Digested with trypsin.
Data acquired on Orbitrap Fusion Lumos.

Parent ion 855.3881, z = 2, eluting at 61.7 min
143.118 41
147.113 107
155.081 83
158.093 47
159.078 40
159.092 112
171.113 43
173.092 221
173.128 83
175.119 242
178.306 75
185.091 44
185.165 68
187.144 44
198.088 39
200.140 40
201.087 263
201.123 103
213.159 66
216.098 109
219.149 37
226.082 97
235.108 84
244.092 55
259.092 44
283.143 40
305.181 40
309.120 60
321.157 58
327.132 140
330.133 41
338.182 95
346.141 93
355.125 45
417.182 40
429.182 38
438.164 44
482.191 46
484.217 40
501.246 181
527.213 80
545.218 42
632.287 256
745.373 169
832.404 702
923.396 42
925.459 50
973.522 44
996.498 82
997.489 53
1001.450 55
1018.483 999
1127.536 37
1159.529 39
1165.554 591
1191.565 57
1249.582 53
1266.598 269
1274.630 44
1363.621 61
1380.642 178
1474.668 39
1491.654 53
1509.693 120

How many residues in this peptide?
13 residues in total.

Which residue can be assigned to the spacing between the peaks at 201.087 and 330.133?
The gap equals 129.046 and corresponds to glutamate (E), which has a residue mass of 129.043.

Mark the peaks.
158.093 [y1-NH3]; 159.092 [W immonium]; 173.092 [a2]; 173.128 [internal SL-CO]; 175.119 [y1]; 198.088 [internal NT-H2O]; 201.087 [b2]; 201.123 [internal SL]; 216.098 [internal NT]; 226.082 [internal EN-H2O]; 244.092 [internal EN]; 259.092 [internal EE]; 321.157 [y2-NH3]; 327.132 [internal YY]; 330.133 [b3]; 338.182 [y2]; 484.217 [y3-NH3]; 501.246 [y3]; 527.213 [b5-H2O]; 545.218 [b5]; 632.287 [y4]; 745.373 [y5]; 832.404 [y6]; 1001.450 [y7-NH3]; 1018.483 [y7]; 1165.554 [y8]; 1249.582 [y9-NH3]; 1266.598 [y9]; 1363.621 [y10-NH3]; 1380.642 [y10]; 1509.693 [y11]

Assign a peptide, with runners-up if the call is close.
AEENTFWSLMYYR
Confidence: 99%

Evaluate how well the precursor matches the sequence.
Computed m/z 855.3850, giving +3.6 ppm error.

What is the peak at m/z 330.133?
The signal at m/z 330.133 corresponds to b3, namely the first 3 residues (AEE), charge 1+.